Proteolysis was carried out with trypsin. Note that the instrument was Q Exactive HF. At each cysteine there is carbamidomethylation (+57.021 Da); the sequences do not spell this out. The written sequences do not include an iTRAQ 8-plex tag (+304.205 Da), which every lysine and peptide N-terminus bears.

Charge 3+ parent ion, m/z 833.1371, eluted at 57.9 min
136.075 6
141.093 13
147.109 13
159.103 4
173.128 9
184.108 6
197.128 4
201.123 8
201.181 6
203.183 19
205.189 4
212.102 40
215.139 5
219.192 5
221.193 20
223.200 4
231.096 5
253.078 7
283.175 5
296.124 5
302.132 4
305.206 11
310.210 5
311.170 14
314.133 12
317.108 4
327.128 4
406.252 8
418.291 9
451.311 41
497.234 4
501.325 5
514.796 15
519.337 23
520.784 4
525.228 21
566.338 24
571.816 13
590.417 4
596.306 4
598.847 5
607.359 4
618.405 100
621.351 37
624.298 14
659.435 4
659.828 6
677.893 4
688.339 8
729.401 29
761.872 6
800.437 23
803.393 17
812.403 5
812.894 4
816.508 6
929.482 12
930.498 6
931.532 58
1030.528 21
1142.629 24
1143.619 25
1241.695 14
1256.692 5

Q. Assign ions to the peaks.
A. 136.075 [Y immonium]; 184.108 [int PN-CO]; 197.128 [int VP]; 212.102 [int PN]; 215.139 [int LT]; 231.096 [int TE]; 296.124 [int PTD-H2O]; 302.132 [int TEA]; 310.210 [int IVP]; 311.170 [int PNV]; 314.133 [int PTD]; 327.128 [int DPN]; 406.252 [b1]; 451.311 [y1]; 501.325 [b2-H2O]; 519.337 [b2]; 525.228 [int PTDPN]; 566.338 [y2]; 590.417 [a3]; 618.405 [b3]; 729.401 [y3]; 800.437 [y4]; 816.508 [b5]; 929.482 [y5]; 931.532 [b6]; 1030.528 [y6]; 1142.629 [b8]; 1143.619 [y7]; 1241.695 [b9]; 1256.692 [y8]

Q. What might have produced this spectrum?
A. TIVPTDPNVILTEAYDK (99%)

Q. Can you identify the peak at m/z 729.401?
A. It is y3 at m/z 729.401: the last 3 residues (YDK), charge 1+.

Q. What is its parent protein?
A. Metalloendopeptidase (C7M84_020533, A0A3R7P5D9), residues 219 to 235 (other genes whose proteins hold it: 1).